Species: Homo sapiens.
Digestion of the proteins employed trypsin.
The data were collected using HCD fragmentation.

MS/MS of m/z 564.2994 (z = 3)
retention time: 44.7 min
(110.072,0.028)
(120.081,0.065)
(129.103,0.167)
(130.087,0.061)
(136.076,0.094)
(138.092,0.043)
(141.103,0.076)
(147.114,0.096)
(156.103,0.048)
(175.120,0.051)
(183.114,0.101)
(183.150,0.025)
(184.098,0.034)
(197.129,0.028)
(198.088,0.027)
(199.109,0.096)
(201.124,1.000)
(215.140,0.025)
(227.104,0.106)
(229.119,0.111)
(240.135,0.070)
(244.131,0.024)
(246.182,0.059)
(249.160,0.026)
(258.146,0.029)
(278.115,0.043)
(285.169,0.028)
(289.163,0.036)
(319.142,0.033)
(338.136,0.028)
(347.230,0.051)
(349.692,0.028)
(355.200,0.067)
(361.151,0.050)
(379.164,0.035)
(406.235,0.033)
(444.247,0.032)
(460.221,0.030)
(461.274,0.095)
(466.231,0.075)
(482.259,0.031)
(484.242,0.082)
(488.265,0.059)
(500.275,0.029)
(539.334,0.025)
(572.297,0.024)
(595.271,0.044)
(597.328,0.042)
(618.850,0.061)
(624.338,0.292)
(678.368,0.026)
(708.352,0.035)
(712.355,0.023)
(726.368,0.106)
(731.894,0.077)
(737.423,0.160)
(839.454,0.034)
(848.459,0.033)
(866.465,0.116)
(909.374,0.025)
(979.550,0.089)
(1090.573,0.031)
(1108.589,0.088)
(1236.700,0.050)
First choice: DLPEKELEIYNTVK [90%]
Chemical formula: C76H123N17O26; Calculated mass: 1689.8825 Da; Mass error: -3.6 ppm; Cleavages seen: 11 of 13; Protein: Protein inturned (INTU, Q9ULD6); Residues: 777-790; Protein's organism: Homo sapiens; Precursor neutral mass: 1689.876 Da; Residues whose order the peaks leave open: D1-L2, P3-E4
What each peak is: {"y1-H2O": 129.103, "y1-NH3": 130.087, "imm(Y)": 136.076, "y1": 147.114, "PE-CO internal": 199.109, "a2": 201.124, "PE internal": 227.104, "b2": 229.119, "EK-H2O internal": 240.135, "y2": 246.182, "EK internal": 258.146, "YN internal": 278.115, "y3": 347.230, "PEK internal": 355.200, "YNT-H2O internal": 361.151, "YNT internal": 379.164, "y4-NH3": 444.247, "y4": 461.274, "PEKE internal": 484.242, "y12^3": 488.265, "EKEL internal": 500.275, "PEKEL internal": 597.328, "y10^2": 618.850, "y5": 624.338, "b6": 712.355, "PEKELE internal": 726.368, "y12^2": 731.894, "y6": 737.423, "y7-H2O": 848.459, "y7": 866.465, "y8": 979.550, "y9-H2O": 1090.573, "y9": 1108.589, "y10": 1236.700}